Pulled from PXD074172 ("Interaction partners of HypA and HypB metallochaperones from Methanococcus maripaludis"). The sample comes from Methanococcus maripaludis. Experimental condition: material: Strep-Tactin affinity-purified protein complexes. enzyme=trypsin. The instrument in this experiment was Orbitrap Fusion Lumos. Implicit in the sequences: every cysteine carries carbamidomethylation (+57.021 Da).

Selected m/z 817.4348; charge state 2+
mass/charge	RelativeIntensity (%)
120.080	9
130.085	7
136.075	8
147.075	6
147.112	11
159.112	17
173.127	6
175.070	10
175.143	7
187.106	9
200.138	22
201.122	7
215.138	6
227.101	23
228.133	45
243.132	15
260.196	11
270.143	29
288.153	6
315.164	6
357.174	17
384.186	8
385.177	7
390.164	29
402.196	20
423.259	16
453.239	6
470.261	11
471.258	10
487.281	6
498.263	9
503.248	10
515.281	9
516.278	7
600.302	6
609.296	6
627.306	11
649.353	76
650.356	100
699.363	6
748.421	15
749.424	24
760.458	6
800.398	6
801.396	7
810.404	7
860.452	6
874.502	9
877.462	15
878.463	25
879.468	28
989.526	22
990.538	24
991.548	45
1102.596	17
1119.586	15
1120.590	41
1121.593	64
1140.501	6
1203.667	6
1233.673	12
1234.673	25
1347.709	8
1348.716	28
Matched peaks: 147.11 y1 | 260.20 y2 | 423.26 y3 | 649.35 y5 | 748.42 y6 | 877.46 y7 | 990.54 y8 | 1119.59 y9 | 175.07 b2 | 288.15 b3 | 402.20 b4 | 515.28 b5 | 130.09 y1-NH3 | 270.14 b3-H2O | 384.19 b4-H2O | 147.08 a2 | 315.16 int. SIN | 357.17 int. NLE | 390.16 int. PEY | 470.26 int. INLE | 503.25 int. PEYL | 136.08 imm(Y)
Peptide: SSINLELEVPEYLK
Posterior probability: 99%
Mods: none
Molecular formula: C74H120N16O25
Theoretical neutral mass: 1632.8611 Da
Mass error: -3.7 ppm
Matched intensity: 33%
Backbone bonds with an ion: 11 of 13
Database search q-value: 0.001
Precursor neutral mass: 1632.855 Da
Specificity: one end was not made by the enzyme
Order not shown by the fragments: P10-E11